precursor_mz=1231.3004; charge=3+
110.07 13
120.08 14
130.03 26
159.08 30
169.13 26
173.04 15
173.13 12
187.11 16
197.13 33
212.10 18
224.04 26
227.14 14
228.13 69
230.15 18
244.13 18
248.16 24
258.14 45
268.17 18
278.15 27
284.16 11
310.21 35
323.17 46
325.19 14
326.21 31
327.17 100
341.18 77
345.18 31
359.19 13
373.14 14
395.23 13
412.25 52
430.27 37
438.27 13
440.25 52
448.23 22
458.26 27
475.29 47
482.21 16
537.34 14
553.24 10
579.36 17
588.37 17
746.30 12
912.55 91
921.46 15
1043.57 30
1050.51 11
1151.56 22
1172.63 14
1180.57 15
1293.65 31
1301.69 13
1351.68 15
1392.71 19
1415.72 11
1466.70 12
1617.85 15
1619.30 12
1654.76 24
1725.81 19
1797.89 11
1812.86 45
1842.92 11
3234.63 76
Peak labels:
- immonium H, 110.07
- immonium F, 120.08
- b2+, 159.08
- internal VS, 187.11
- internal PN, 212.10
- internal LN, 228.13
- a3+, 230.15
- internal GVS, 244.13
- y2+, 248.16
- b3+, 258.14
- internal PNI, 325.19
- b4-H2O+, 327.17
- b4+, 345.18
- internal NEE, 373.14
- a5+, 430.27
- internal PNII, 438.27
- b5-H2O+, 440.25
- b5+, 458.26
- y4+, 475.29
- y5+, 588.37
- y8+, 912.55
- y9+, 1043.57
- y10+, 1172.63
- y11+, 1301.69
- y12+, 1415.72
- y29++, 1617.85
- y16+, 1842.92
- y29+, 3234.63
Best match: TGVSLPEDEAGFIALHIVNAELNEEMPNIINITK
Posterior probability: 90%
Lower-ranked matches: nothing close
Elemental formula: C163H263N41O54S
Calculated monoisotopic mass: 3690.8815 Da
Mass error: -0.6 ppm
Explained intensity: 52%
From protein: Transcription antiterminator LicT (licT, P39805)
Location: 144-177
Protein's organism: Bacillus subtilis
Observed mass: 3690.879 Da
Residues whose order the peaks leave open: T1-G2, P6-V18, N19-L22, P27-I29, N31-I32, T33-K34

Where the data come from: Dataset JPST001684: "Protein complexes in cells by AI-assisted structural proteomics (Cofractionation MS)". Sample from Bacillus subtilis subsp. subtilis str. 168. Experimental condition: strain: 168. Protease: trypsin. These spectra were measured on Q Exactive.